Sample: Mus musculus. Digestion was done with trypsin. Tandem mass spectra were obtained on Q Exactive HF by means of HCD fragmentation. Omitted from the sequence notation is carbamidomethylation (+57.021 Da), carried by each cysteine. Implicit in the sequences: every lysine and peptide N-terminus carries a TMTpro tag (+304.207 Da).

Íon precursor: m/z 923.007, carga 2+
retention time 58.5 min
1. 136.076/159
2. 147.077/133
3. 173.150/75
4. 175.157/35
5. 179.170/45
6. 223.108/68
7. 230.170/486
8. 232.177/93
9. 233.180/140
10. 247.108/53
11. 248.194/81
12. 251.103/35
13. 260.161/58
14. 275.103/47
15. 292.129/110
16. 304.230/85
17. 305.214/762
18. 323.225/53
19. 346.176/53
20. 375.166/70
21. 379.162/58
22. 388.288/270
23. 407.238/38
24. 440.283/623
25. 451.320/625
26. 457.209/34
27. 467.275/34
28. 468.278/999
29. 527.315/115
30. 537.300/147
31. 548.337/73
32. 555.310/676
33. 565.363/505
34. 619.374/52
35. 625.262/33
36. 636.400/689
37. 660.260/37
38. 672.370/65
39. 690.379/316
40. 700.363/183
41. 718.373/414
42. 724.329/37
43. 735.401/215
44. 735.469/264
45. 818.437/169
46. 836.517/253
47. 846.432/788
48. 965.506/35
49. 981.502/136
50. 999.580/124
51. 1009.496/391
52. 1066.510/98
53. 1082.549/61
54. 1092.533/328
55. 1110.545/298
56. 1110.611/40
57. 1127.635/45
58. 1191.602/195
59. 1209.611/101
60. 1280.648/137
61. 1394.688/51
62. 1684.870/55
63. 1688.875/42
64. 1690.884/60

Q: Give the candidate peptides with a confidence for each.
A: YSYQYTVANK (99%)

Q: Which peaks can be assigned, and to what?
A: y1 451.320, y2 565.363, y3 636.400, y4 735.469, y5 836.517, y6 999.580, y7 1127.635, b1 468.278, b2 555.310, b3 718.373, b4 846.432, b5 1009.496, b6 1110.545, b7 1209.611, b8 1280.648, b9 1394.688, y2-17 548.337, y3-17 619.374, y7-17 1110.611, b2-18 537.300, b3-18 700.363, b6-18 1092.533, b7-18 1191.602, a1 440.283, a2 527.315, a3 690.379, a4 818.437, a5 981.502, a6 1082.549, internal-SY-28 223.108, internal-SY 251.103, internal-YQ 292.129, internal-SYQ 379.162, immonium Y 136.076, whole tag 305.214